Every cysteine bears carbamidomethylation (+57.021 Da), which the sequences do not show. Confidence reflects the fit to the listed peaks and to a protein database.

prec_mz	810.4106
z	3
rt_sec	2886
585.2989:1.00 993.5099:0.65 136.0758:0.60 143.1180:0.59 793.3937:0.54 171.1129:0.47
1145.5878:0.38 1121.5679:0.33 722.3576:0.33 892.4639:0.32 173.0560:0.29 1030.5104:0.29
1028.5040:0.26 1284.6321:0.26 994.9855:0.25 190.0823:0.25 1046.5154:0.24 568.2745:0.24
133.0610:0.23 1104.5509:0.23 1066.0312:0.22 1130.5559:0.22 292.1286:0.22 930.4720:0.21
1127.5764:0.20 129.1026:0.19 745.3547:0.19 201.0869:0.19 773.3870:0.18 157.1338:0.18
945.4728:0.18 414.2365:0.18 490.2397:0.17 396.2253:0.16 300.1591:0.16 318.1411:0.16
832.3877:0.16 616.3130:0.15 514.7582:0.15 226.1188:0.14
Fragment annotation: y1 133.0610, Imm-Y 136.0758, internal-GI-CO 143.1180, internal-GI 171.1129, y2-NH3 173.0560, y2 190.0823, b2-H2O 226.1188, internal-YQ 292.1286, y3 318.1411, b4-H2O 396.2253, b4 414.2365, b10-H2O^2 514.7582, y6-NH3 568.2745, y6 585.2989, b6 616.3130, y7 722.3576, b7 745.3547, y8 793.3937, b8 832.3877, y9 892.4639, b9 945.4728, y10 993.5099, b10-H2O 1028.5040, b10 1046.5154, y11-NH3 1104.5509, y11 1121.5679, b11-H2O 1127.5764, b11 1145.5878, y12 1284.6321
Potential peptides:
1) DKGIAMESITVYQTVAHPGIQGN (confidence 99%)
Modified residues: none; Formula: C105H169N29O35S; Calculated monoisotopic mass: 2428.2057 Da; Share of listed intensity explained: 80%; Backbone bonds with an ion: 16 of 22; From protein: Uroporphyrinogen-III synthase (Mgu, P10746); Position in protein: 157-179; Protein's organism: Homo sapiens; Precursor neutral mass: 2428.210 Da

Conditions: The analysed material came from Homo sapiens. Fragmentation type: HCD.